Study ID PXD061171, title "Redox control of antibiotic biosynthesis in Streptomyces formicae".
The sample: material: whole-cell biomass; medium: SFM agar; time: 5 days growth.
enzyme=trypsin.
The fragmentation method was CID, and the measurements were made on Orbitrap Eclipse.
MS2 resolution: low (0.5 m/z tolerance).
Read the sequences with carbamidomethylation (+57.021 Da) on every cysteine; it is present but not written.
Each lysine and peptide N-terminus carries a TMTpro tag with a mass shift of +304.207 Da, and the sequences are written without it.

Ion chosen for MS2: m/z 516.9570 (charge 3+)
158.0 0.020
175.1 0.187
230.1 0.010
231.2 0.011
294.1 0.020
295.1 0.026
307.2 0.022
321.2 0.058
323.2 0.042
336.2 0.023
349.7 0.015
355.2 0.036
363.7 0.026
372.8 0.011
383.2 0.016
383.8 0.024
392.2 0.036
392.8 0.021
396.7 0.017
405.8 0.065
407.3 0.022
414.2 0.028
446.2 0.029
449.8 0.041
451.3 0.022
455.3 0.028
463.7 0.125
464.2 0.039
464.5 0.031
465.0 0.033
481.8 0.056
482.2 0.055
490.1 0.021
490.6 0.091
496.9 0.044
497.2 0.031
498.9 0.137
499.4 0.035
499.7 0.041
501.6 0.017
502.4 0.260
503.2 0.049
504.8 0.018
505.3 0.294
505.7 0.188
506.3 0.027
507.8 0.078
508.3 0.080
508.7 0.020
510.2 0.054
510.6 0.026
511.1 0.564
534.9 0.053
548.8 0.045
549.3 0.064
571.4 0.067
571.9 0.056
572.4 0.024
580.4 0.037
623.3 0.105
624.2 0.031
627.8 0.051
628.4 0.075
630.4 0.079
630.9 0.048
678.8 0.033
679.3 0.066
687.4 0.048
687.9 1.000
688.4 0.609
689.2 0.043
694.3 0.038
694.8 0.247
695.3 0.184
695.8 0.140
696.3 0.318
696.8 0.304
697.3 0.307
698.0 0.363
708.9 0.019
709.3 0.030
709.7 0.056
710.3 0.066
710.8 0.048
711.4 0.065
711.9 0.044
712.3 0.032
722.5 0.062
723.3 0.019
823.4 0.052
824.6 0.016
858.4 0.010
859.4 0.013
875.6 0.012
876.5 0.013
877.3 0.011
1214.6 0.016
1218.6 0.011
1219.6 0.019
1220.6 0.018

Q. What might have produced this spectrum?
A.
#1 RAGHTVIGYDR, 0.99

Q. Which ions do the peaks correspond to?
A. 175.1 y1 +R | 510.2 y4 +GYD | 623.3 y5 +I | 722.5 y6 +V | 823.4 y7 +T | 463.7 b6++ | 548.8 b8++ +IG | 630.4 b9++ +Y | 687.9 b10++ +D | 571.4 b3-H2O | 511.1 parent-H2O+++ | 624.2 y5 M+1 | 723.3 y6 M+1 | 824.6 y7 M+1

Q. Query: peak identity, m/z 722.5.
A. m/z 722.5 = y6; the last 6 residues (VIGYDR), charge 1+.

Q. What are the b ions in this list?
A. b6, b8, b9 and b10.

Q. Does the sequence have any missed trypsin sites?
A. 1: after R1.